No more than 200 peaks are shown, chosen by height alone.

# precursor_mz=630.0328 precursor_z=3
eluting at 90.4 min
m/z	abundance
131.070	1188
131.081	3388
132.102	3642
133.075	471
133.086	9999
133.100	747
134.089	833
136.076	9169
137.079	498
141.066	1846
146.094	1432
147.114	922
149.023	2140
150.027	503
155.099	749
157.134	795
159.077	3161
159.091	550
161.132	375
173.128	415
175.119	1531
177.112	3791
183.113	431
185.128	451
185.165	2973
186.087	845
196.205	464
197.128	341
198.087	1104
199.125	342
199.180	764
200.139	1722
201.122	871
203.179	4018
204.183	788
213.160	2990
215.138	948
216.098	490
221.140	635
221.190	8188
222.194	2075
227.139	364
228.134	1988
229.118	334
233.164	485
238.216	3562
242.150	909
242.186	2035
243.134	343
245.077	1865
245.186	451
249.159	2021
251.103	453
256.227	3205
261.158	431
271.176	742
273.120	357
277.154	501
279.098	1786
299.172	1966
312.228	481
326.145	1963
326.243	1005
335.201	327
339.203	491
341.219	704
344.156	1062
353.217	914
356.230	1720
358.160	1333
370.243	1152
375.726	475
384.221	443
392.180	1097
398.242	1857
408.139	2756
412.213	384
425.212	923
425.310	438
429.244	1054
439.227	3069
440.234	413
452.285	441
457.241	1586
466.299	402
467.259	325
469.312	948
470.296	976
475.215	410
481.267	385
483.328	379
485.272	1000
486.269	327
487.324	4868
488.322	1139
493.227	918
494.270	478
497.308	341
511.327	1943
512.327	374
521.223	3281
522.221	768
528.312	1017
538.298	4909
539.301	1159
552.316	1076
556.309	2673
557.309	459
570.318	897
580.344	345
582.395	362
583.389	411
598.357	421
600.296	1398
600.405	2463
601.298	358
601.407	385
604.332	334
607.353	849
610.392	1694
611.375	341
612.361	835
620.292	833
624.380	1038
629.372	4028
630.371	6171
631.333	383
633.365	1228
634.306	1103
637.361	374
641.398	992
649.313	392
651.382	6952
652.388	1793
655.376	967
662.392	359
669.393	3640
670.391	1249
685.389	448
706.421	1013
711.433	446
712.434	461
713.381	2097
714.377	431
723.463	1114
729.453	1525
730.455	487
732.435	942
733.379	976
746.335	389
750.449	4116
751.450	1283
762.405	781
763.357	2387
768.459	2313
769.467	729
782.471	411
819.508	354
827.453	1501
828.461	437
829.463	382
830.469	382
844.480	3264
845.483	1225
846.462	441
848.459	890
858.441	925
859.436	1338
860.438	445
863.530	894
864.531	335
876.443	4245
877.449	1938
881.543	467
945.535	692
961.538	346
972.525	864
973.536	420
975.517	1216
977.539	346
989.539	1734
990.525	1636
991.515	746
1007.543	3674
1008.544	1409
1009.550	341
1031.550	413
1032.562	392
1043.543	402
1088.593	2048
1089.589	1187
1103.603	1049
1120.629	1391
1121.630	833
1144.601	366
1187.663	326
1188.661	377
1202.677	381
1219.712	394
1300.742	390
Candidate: GTGGALVLVLYDEIKNLL [firm]
PTMs: none
Elemental formula: C87H146N20O26
Monoisotopic mass: 1887.0717 Da
Precursor mass error: +2.6 ppm
Share of listed intensity explained: 44%
Bonds covered: 15 of 17
Source protein: ADP/ATP translocase (100117058, A0A7M7LMK5)
Precursor neutral mass: 1887.077 Da
Stretches of unproven order: G1-T2, K15-N16
Peak annotations:
* 131.081 = a2
* 132.102 = y1
* 136.076 = immonium Y
* 137.079 = immonium Y iso1
* 141.066 = b2-H2O
* 159.077 = b2
* 186.087 = GGA internal
* 198.087 = b3-H2O
* 216.098 = b3
* 242.150 = GAL internal
* 245.186 = y2
* 273.120 = b4
* 299.172 = GGAL internal
* 312.228 = VLV internal
* 326.145 = b5-H2O
* 326.243 = LVL internal
* 341.219 = y3-H2O
* 344.156 = b5
* 356.230 = IKN internal
* 358.160 = DEI internal
* 392.180 = LYD internal
* 408.139 = YDE internal
* 425.310 = LVLV internal
* 429.244 = a6
* 439.227 = b6-H2O
* 440.234 = b6-H2O iso1
* 457.241 = b6
* 469.312 = y4-H2O
* 470.296 = y4-NH3
* 485.272 = EIKN internal
* 487.324 = y4
* 521.223 = LYDE internal
* 522.221 = LYDE internal iso1
* 528.312 = a7
* 538.298 = b7-H2O
* 539.301 = b7-H2O iso1
* 556.309 = b7
* 557.309 = b7 iso1
* 583.389 = y5-NH3
* 600.405 = y5
* 601.407 = y5 iso1
* 641.398 = a8
* 651.382 = b8-H2O
* 652.388 = b8-H2O iso1
* 669.393 = b8
* 670.391 = b8 iso1
* 711.433 = y6-H2O
* 729.453 = y6
* 730.455 = y6 iso1
* 750.449 = b9-H2O
* 751.450 = b9-H2O iso1
* 768.459 = b9
* 769.467 = b9 iso1
* 827.453 = y7-NH3
* 828.461 = y7-NH3 iso1
* 829.463 = y7-NH3 iso2
* 830.469 = y7-NH3 iso3
* 844.480 = y7
* 845.483 = y7 iso1
* 863.530 = b10-H2O
* 864.531 = b10-H2O iso1
* 881.543 = b10
* 989.539 = y8-H2O
* 990.525 = y8-NH3
* 1007.543 = y8
* 1008.544 = y8 iso1
* 1009.550 = y8 iso2
* 1103.603 = y9-NH3
* 1120.629 = y9
* 1121.630 = y9 iso1
* 1202.677 = y10-NH3

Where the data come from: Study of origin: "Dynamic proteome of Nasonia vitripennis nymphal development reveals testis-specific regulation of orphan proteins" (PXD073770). Organism: Nasonia vitripennis. Enzyme used for proteolysis: trypsin. Mass spectrometer: Q Exactive HF.